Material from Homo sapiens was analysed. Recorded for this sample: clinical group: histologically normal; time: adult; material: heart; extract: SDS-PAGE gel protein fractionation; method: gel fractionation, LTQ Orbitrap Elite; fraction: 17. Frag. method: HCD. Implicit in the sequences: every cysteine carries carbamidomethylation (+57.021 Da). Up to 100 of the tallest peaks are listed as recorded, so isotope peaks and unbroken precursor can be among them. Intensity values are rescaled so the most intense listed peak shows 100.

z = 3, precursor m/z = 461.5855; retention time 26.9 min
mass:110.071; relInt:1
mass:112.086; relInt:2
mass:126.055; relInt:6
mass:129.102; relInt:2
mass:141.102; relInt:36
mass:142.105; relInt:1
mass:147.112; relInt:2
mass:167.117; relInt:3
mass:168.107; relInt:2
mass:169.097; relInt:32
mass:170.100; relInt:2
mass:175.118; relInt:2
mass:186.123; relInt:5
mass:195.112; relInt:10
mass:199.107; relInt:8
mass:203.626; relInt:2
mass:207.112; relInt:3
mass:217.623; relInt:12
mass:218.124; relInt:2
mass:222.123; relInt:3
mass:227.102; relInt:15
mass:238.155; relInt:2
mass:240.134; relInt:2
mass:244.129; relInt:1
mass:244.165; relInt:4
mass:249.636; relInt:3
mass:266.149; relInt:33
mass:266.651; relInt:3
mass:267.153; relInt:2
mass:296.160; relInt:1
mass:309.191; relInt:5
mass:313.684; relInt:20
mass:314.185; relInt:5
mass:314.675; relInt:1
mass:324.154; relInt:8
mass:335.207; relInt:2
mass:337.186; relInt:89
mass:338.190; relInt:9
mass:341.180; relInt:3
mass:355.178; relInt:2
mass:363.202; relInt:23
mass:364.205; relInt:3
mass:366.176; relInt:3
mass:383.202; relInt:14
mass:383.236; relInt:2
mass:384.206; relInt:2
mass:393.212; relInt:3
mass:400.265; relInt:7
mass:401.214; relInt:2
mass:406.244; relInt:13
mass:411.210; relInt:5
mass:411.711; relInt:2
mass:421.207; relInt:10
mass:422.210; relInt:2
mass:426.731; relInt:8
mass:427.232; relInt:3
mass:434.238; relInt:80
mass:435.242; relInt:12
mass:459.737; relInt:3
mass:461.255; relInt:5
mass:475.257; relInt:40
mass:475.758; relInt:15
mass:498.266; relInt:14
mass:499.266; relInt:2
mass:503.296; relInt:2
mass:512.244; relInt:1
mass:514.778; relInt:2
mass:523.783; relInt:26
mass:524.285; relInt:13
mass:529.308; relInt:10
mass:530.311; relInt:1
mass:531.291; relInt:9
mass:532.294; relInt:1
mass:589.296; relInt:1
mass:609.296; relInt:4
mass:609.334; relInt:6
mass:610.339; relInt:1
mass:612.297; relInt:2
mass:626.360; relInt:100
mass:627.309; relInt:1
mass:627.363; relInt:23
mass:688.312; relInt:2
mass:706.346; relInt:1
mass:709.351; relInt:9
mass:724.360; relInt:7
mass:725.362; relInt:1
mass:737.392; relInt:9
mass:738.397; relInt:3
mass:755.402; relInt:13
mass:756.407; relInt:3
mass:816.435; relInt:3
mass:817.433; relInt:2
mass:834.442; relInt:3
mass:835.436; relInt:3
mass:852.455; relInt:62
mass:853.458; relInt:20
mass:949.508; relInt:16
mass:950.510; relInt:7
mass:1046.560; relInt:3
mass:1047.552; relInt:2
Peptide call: PAPAPPPEPERPK (near certain)
Mods: none
Calculated mass: 1381.7354 Da
Precursor error: -0.5 ppm
Share of listed intensity explained: 88%
Precursor neutral mass: 1381.735 Da
Order not shown by the fragments: P1-A2
Explained peaks: 112.09 immonium R-NH3 | 129.10 y1-H2O | 141.10 a2 | 142.11 a2 iso1 | 147.11 y1 | 167.12 internal-PP-CO | 169.10 b2 | 170.10 b2 iso1 | 195.11 internal-PP | 199.11 internal-PE-CO | 227.10 internal-PE | 238.16 a3 | 240.13 internal-APA | 244.17 y2 | 266.15 b3 | 267.15 b3 iso1 | 309.19 a4 | 313.68 y5^2+ | 314.19 y5^2+ iso1 | 324.15 internal-PPE | 337.19 b4 | 338.19 b4 iso1 | 363.20 internal-PAPP | 364.21 internal-PAPP iso1 | 383.20 internal-PER | 383.24 y3-NH3 | 384.21 internal-PER iso1 | 400.27 y3 | 406.24 a5 | 421.21 internal-PPPE | 422.21 internal-PPPE iso1 | 426.73 y7^2+ | 427.23 y7^2+ iso1 | 434.24 b5 | 435.24 b5 iso1 | 475.26 y8^2+ | 475.76 y8^2+ iso1 | 503.30 a6 | 512.24 internal-EPER | 514.78 y9-H2O^2+ | 523.78 y9^2+ | 524.29 y9^2+ iso1 | 529.31 y4 | 530.31 y4 iso1 | 531.29 b6 | 532.29 b6 iso1 | 589.30 internal-PAPPPE | 609.30 internal-PEPER | 609.33 y5-NH3 | 610.34 y5-NH3 iso1 | 626.36 y5 | 627.36 y5 iso1 | 706.35 internal-PPEPER | 737.39 y6-H2O | 738.40 y6-H2O iso1 | 755.40 y6 | 756.41 y6 iso1 | 834.44 y7-H2O | 835.44 y7-NH3 | 852.46 y7 | 853.46 y7 iso1 | 949.51 y8 | 950.51 y8 iso1 | 1046.56 y9